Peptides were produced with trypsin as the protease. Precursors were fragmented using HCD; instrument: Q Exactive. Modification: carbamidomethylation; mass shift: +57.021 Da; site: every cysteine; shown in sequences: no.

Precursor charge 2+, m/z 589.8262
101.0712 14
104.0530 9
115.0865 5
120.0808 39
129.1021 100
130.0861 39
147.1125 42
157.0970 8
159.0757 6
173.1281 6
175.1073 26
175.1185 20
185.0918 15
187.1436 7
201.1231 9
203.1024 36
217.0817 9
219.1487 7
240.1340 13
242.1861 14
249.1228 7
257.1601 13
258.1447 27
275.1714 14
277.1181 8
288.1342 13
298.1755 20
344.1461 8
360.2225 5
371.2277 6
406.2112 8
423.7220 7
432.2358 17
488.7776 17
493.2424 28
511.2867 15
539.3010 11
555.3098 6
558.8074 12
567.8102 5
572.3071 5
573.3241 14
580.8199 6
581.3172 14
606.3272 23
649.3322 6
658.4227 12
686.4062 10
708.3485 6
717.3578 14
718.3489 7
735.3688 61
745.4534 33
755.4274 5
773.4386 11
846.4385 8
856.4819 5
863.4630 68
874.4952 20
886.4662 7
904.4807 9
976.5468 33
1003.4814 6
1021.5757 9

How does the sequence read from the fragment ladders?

The neutral mass of the precursor (m/z 589.8262, 2+) is 1177.638 Da.

For the y series, read from the C-terminus and start from water plus a proton (19.018):
y1 147.1125: +128.0947 = K
y2 275.1714: +128.0589 = Q
y3 406.2112: +131.0398 = M
y4 493.2424: +87.0312 = S
y5 606.3272: +113.0848 = L/I
y6 735.3688: +129.0416 = E
y7 863.4630: +128.0942 = K
y8 976.5468: +113.0838 = L/I
From the final y ion to the whole peptide (MH+): 202.10 = perhaps T + T

b ions read from the N-terminal end; the starting point is a proton (1.007):
b2 203.1024: +202.0951 = a gap consistent with A + M, or T + T
b ion 573.3241: +370.2217 = an open gap
b ion 686.4062: +113.0821 = L/I
b ion 773.4386: +87.0324 = S
b ion 904.4807: +131.0421 = M
(MH+ - H2O) less the final b ion: 256.15 = a gap consistent with K + Q

Putting the steps together: {202.0951}LKELSMQK. This is not a full sequence. I and L are not distinguished.

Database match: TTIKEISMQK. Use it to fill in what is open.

TT weighs 202.095, for the gap of 202.0951.
Its calculated mass is 1177.638 Da, and the precursor gives 1177.638.

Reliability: 99%
Annotation:
101.0712	Imm-Q
104.0530	Imm-M
129.1021	y1-18
130.0861	y1-17
147.1125	y1
173.1281	internal IS-28
175.1073	a2
185.0918	b2-18
201.1231	internal IS
203.1024	b2
242.1861	internal IK
257.1601	y2-18
258.1447	y2-17
275.1714	y2
298.1755	b3-18
371.2277	internal IKE
406.2112	y3
423.7220	y7-17(2+)
432.2358	y7(2+)
488.7776	y8(2+)
493.2424	y4
539.3010	y9(2+)
555.3098	b5-18
573.3241	b5
580.8199	precursor-18(2+)
581.3172	precursor-17(2+)
606.3272	y5
686.4062	b6
717.3578	y6-18
718.3489	y6-17
735.3688	y6
755.4274	b7-18
773.4386	b7
846.4385	y7-17
863.4630	y7
886.4662	b8-18
904.4807	b8
976.5468	y8